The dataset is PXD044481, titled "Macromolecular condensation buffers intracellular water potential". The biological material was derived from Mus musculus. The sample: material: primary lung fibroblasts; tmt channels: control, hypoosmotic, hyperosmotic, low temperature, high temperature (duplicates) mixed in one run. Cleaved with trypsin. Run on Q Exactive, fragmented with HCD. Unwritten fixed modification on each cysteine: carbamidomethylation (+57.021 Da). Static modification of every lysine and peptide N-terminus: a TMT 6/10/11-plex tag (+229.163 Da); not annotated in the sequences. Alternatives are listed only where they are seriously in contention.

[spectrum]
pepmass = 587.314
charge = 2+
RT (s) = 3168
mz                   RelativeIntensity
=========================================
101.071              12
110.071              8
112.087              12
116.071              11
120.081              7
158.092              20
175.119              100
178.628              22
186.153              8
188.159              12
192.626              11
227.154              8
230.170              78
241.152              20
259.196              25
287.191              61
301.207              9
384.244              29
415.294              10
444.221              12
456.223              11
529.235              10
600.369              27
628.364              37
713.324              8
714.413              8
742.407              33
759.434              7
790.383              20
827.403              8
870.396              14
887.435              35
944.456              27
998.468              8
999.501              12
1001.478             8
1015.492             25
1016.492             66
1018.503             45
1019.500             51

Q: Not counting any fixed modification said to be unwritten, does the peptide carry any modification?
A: No, nothing to report.

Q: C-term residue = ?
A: Arginine, written R.

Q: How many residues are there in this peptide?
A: The peptide has 8 residues.

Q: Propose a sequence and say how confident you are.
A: GPPFNQER 99%

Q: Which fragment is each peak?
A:
m/z 101.071: Imm-Q
m/z 112.087: Imm-R-NH3
m/z 120.081: Imm-F
m/z 158.092: y1-NH3
m/z 175.119: y1
m/z 230.170: tag ion
m/z 259.196: a1
m/z 287.191: b1
m/z 384.244: b2
m/z 444.221: y7 2+
m/z 456.223: int. PPFN
m/z 529.235: y4-NH3
m/z 600.369: a4
m/z 628.364: b4
m/z 713.324: int. PPFNQE
m/z 714.413: a5
m/z 742.407: b5
m/z 790.383: y6
m/z 887.435: y7
m/z 999.501: b7